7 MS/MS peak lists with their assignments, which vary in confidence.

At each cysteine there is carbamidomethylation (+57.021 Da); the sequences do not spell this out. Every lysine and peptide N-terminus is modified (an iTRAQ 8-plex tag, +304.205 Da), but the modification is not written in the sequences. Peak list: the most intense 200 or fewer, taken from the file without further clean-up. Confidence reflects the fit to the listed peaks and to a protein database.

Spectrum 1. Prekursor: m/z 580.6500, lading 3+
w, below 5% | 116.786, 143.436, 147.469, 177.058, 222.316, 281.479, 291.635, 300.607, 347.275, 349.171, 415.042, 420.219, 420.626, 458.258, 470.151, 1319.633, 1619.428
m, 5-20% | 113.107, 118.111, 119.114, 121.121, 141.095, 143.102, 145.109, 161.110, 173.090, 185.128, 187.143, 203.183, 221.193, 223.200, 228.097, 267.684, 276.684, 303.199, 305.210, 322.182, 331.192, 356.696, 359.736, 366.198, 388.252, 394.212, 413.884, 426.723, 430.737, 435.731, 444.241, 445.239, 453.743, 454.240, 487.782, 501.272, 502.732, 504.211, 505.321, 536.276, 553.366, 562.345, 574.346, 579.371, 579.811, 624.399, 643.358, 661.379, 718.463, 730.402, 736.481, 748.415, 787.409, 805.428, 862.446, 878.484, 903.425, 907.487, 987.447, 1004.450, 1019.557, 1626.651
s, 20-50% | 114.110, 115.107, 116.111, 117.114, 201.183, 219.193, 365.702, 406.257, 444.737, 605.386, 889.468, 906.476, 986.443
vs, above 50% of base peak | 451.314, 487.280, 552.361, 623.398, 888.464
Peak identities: 451.314: y1 | 552.361: y2 | 276.684: y2++ | 623.398: y3 | 736.481: y4 | 406.257: b1 | 505.321: b2 | 1004.450: b7 | 605.386: y3-H2O | 303.199: y3-H2O++ | 718.463: y4-H2O | 359.736: y4-H2O++ | 574.346: b3-H3PO4 | 661.379: b4-H3PO4 | 748.415: b5-H3PO4 | 805.428: b6-H3PO4 | 906.476: b7-H3PO4 | 986.443: b7-H2O | 1019.557: b8-H3PO4 | 173.090: internal-AT | 185.128: internal-IA | 305.210: cleaved tag | 113.107: tag reporter | 114.110: tag reporter | 115.107: tag reporter | 116.111: tag reporter | 117.114: tag reporter | 118.111: tag reporter | 119.114: tag reporter | 121.121: tag reporter | 553.366: y2 M+1 | 624.399: y3 M+1 | 907.487: b7-H3PO4 M+1 | 987.447: b7-H2O M+1
ID: TVS[Phospho]SSGTIATK
Assignment confidence: good, 85%
Alternative assignments: TVSS[Phospho]SGTIATK - speculative, 15%
Mods: phosphorylation on S3
Calculated monoisotopic mass: 1738.9328 Da
Error: -2.6 ppm
Neutral mass: 1738.928 Da

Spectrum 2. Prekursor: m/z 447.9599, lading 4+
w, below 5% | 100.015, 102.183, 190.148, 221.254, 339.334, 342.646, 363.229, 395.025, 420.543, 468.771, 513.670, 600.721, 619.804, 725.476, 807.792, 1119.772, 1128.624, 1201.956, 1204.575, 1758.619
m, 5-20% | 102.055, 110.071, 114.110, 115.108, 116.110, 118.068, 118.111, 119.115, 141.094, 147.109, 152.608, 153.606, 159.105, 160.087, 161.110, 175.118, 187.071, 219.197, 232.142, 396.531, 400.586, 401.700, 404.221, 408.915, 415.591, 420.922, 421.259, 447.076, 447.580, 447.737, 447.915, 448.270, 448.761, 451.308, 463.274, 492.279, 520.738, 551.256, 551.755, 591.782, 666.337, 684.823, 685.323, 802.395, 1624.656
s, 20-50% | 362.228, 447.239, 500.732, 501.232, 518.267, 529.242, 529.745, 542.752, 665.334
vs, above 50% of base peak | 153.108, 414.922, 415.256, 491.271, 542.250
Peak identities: 175.118: y1 | 232.142: y2 | 404.221: y4 | 518.267: y5 | 665.334: y6 | 802.395: y7 | 401.700: y7++ | 362.228: b1 | 491.271: b2 | 500.732: y9-H3PO4++ | 551.256: y10-H3PO4++ | 463.274: a2 | 102.055: Imm-E | 110.071: Imm-H | 114.110: tag reporter | 115.108: tag reporter | 116.110: tag reporter | 118.111: tag reporter | 119.115: tag reporter | 363.229: b1 M+1 | 492.279: b2 M+1 | 501.232: y9-H3PO4++ M+1 | 551.755: y10-H3PO4++ M+1 | 666.337: y6 M+1
ID: GEVTS[Phospho]EHFNTAGR
Assignment confidence: good, 95%
Alternative assignments: GEVT[Phospho]SEHFNTAGR - speculative, 5%
Mods: phosphorylation on S5
Calculated monoisotopic mass: 1787.8146 Da
Error: -2.3 ppm
Neutral mass: 1787.810 Da

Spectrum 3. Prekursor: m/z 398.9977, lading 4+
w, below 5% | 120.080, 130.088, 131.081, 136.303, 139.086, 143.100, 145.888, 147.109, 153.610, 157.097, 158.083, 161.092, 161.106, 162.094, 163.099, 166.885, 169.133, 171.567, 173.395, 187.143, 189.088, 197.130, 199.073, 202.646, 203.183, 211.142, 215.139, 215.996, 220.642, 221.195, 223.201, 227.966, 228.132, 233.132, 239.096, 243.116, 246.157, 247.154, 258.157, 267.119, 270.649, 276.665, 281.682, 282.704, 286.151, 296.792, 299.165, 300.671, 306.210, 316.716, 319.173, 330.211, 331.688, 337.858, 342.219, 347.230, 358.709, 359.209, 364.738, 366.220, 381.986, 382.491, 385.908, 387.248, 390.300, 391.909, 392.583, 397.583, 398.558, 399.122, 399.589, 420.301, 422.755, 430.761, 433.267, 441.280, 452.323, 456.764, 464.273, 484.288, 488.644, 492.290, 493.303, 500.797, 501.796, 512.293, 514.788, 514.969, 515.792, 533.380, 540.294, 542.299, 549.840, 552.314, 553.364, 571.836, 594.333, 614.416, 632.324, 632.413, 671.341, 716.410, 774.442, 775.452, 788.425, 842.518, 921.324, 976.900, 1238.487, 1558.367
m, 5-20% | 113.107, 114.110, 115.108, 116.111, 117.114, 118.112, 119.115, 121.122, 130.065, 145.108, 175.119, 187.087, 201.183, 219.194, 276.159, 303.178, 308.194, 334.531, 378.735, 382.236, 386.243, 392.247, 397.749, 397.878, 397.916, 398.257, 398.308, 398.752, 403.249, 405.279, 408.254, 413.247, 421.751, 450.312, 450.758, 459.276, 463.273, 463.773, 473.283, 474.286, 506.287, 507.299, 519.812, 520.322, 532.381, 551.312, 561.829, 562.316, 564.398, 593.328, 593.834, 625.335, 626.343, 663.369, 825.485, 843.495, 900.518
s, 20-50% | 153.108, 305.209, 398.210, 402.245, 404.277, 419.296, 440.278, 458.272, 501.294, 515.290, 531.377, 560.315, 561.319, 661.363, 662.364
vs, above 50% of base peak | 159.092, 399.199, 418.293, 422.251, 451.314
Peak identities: 451.314: y1 | 564.398: y2 | 282.704: y2++ | 281.682: b2++ | 330.211: b3++ | 378.735: b4++ | 843.495: b5 | 422.251: b5++ | 515.290: b6++ | 571.836: b7++ | 507.299: y6-H2O++ | 825.485: b5-H2O | 413.247: b5-H2O++ | 506.287: b6-H2O++ | 159.092: Imm-W | 305.209: cleaved tag | 113.107: tag reporter | 114.110: tag reporter | 115.108: tag reporter | 116.111: tag reporter | 117.114: tag reporter | 118.112: tag reporter | 119.115: tag reporter | 121.122: tag reporter | 306.210: cleaved tag M+1 | 422.755: b5++ M+1 | 515.792: b6++ M+1
ID: RTPPSWLK
Assignment confidence: good, 90%
Mods: only the fixed ones
Calculated monoisotopic mass: 1591.9660 Da
Error: -2.7 ppm
Neutral mass: 1591.962 Da

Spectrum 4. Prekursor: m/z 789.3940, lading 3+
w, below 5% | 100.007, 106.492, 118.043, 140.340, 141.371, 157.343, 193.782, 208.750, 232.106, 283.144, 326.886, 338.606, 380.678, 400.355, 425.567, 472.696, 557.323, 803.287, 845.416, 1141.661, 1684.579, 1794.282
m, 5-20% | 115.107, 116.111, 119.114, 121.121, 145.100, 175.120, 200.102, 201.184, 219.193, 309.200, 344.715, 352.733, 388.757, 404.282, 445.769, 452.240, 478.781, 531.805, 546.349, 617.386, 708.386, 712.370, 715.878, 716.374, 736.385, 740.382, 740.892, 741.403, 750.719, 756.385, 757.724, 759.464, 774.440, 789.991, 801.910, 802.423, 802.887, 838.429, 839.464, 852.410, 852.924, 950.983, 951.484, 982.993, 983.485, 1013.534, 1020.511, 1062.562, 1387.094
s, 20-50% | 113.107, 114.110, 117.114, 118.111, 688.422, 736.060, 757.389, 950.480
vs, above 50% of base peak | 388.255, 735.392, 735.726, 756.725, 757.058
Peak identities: 175.120: y1 | 352.733: y3++ | 388.255: y4++ | 445.769: y5++ | 1062.562: y7 | 531.805: y7++ | 452.240: b1 | 838.429: b5 | 715.878: y11-H3PO4++ | 801.910: y13-H3PO4++ | 852.410: y14-H3PO4++ | 756.725: precursor-H3PO4+++ | 113.107: tag reporter | 114.110: tag reporter | 115.107: tag reporter | 116.111: tag reporter | 117.114: tag reporter | 118.111: tag reporter | 119.114: tag reporter | 121.121: tag reporter | 388.757: y4++ M+1 | 716.374: y11-H3PO4++ M+1 | 757.058: precursor-H3PO4+++ M+1 | 757.389: precursor-H3PO4+++ M+2 | 757.724: precursor-H3PO4+++ M+3
ID: M[Oxidation]LTGDVAS[Phospho]EGDDAPKR
Assignment confidence: good, 90%
Mods: oxidation on M1 and phosphorylation on S8
Calculated monoisotopic mass: 2365.1446 Da
Error: +6.6 ppm
Neutral mass: 2365.160 Da

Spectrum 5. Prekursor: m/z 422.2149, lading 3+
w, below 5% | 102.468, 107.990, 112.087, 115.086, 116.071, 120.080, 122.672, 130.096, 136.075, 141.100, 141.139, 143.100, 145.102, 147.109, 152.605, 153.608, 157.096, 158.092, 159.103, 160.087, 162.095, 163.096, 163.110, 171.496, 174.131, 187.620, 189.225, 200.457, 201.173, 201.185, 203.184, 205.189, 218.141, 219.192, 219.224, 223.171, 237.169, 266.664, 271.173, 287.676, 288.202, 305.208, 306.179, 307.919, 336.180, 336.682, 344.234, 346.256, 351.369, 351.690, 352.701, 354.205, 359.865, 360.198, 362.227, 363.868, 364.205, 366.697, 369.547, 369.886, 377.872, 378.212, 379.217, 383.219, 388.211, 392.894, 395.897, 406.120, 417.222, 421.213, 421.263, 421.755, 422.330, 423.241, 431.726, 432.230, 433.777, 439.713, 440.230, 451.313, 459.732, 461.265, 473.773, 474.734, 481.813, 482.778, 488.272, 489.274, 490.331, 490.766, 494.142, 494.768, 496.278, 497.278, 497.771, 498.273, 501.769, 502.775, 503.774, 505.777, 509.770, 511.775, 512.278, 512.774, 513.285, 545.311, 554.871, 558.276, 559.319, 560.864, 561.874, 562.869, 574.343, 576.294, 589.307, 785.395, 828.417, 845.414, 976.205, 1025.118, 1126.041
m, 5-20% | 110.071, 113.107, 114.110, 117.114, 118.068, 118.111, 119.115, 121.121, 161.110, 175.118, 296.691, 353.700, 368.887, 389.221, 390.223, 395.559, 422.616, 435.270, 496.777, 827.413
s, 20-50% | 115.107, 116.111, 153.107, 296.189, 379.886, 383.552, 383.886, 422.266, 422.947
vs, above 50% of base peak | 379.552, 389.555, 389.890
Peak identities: 175.118: y1 | 288.202: y2 | 435.270: y3 | 218.141: y3++ | 296.189: y4++ | 353.700: y5++ | 158.092: y1-NH3 | 271.173: y2-NH3 | 574.343: y4-NH3 | 287.676: y4-NH3++ | 388.211: y6-H3PO4++ | 461.265: b2-H3PO4 | 576.294: b3-H3PO4 | 366.697: b4-H3PO4++ | 440.230: b5-H3PO4++ | 496.777: b6-H3PO4++ | 389.555: precursor-H3PO4+++ | 112.087: Imm-R-NH3 | 113.107: tag reporter | 114.110: tag reporter | 115.107: tag reporter | 116.111: tag reporter | 117.114: tag reporter | 118.111: tag reporter | 119.115: tag reporter | 121.121: tag reporter | 296.691: y4++ M+1 | 354.205: y5++ M+1 | 389.890: precursor-H3PO4+++ M+1 | 390.223: precursor-H3PO4+++ M+2 | 497.278: b6-H3PO4++ M+1
ID: SS[Phospho]DRFLR
Assignment confidence: fair, 75%
Alternative assignments: S[Phospho]SDRFLR - speculative, 20%
Neutral mass: 1263.623 Da

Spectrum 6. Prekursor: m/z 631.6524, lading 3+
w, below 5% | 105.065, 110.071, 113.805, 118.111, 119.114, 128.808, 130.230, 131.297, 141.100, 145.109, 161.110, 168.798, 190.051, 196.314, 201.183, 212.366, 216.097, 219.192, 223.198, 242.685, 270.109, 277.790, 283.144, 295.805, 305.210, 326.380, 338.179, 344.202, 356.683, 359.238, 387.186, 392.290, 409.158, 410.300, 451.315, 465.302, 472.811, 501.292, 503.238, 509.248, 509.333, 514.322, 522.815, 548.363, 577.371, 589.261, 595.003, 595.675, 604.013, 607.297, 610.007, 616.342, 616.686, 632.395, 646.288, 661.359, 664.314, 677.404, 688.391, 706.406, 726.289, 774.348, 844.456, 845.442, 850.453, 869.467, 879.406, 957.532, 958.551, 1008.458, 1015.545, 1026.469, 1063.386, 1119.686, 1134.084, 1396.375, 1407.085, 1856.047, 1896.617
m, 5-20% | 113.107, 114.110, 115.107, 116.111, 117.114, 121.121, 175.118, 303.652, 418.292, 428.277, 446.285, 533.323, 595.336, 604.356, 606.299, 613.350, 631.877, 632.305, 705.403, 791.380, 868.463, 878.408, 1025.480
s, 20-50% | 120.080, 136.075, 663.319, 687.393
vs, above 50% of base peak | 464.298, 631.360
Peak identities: 175.118: y1 | 338.179: y2 | 509.248: y4 | 606.299: y5 | 303.652: y5++ | 663.319: y6 | 791.380: y7 | 878.408: y8 | 1025.480: y9 | 418.292: b1 | 533.323: b2 | 604.356: b3 | 705.403: b4 | 868.463: b5 | 1015.545: b6 | 589.261: y5-NH3 | 646.288: y6-NH3 | 774.348: y7-NH3 | 1008.458: y9-NH3 | 687.393: b4-H2O | 850.453: b5-H2O | 216.097: internal-SQ | 136.075: Imm-Y | 305.210: cleaved tag | 113.107: tag reporter | 114.110: tag reporter | 115.107: tag reporter | 116.111: tag reporter | 117.114: tag reporter | 118.111: tag reporter | 119.114: tag reporter | 121.121: tag reporter | 607.297: y5 M+1 | 688.391: b4-H2O M+1 | 706.406: b4 M+1 | 869.467: b5 M+1 | 879.406: y8 M+1
ID: IDATYFSQGPGNYR
Assignment confidence: firm, 99%
Mods: only the fixed ones
Calculated monoisotopic mass: 1891.9371 Da
Error: -0.9 ppm
Neutral mass: 1891.935 Da

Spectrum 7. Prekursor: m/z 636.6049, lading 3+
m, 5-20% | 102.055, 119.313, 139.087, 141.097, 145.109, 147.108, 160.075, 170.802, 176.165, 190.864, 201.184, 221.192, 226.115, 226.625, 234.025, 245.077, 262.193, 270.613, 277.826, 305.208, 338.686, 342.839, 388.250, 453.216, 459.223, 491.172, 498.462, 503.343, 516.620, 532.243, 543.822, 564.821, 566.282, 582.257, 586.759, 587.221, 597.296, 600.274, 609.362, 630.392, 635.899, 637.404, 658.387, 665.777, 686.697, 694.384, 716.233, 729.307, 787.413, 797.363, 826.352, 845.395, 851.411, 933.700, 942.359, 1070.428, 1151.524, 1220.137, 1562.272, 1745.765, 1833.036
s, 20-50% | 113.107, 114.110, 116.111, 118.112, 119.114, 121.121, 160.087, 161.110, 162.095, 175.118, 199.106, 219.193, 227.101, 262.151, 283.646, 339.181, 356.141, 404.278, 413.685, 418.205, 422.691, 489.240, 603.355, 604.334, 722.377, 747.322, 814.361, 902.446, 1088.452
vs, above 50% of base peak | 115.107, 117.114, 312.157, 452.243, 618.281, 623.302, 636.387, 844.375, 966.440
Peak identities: 175.118: y1 | 262.151: y2 | 587.221: y5 | 942.359: y8 | 452.243: b1 | 566.282: b2 | 623.302: b3 | 722.377: b4 | 851.411: b5 | 966.440: b6 | 418.205: y4-H3PO4 | 489.240: y5-H3PO4 | 618.281: y6-H3PO4 | 747.322: y7-H3PO4 | 844.375: y8-H3PO4 | 422.691: y8-H3PO4++ | 1088.452: y10-H3PO4 | 902.446: b6-CH4SO | 694.384: a4 | 356.141: internal-PEE | 102.055: Imm-E | 305.208: cleaved tag | 113.107: tag reporter | 114.110: tag reporter | 115.107: tag reporter | 116.111: tag reporter | 117.114: tag reporter | 118.112: tag reporter | 119.114: tag reporter | 121.121: tag reporter
ID: M[Oxidation]NGVEDPEEASS[Phospho]SR
Assignment confidence: fair, 75%
Alternative assignments: M[Oxidation]NGVEDPEEAS[Phospho]SSR - speculative, 15%; M[Oxidation]NGVEDPEEASSS[Phospho]R - speculative, 5%
Neutral mass: 1906.793 Da

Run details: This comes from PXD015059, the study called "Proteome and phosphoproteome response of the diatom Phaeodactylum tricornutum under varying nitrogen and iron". Sample: Phaeodactylum tricornutum. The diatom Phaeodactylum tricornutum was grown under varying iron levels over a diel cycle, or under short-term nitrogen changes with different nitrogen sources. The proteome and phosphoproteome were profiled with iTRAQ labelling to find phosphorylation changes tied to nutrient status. The digesting enzyme was trypsin. Acquisition instrument: LTQ Orbitrap Velos.